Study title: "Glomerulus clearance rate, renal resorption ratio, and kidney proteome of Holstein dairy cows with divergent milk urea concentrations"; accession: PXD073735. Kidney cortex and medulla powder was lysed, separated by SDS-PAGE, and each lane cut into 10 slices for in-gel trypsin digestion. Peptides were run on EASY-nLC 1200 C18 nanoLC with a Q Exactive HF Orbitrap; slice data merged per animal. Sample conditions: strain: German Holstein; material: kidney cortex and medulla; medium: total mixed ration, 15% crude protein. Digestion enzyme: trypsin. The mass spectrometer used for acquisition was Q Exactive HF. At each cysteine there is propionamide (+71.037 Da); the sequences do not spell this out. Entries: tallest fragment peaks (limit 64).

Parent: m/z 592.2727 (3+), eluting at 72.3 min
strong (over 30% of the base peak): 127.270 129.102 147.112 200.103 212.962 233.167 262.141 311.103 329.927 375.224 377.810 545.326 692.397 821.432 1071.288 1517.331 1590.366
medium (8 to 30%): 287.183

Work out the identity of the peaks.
{"129.102": "y1-H2O", "147.112": "y1", "262.141": "y2", "311.103": "b2", "375.224": "y3", "545.326": "y5", "692.397": "y6", "821.432": "y7"}

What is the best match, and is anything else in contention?
YM[Oxidation]SPMEAQEFGILDK
Posterior probability: 95%

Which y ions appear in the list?
y1, y2, y3, y5, y6 and y7.

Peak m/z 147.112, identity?
At m/z 147.112: y1, corresponding to the last residue (K), charge 1+.

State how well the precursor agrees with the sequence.
Theoretical m/z 592.2724; mass error +0.5 ppm.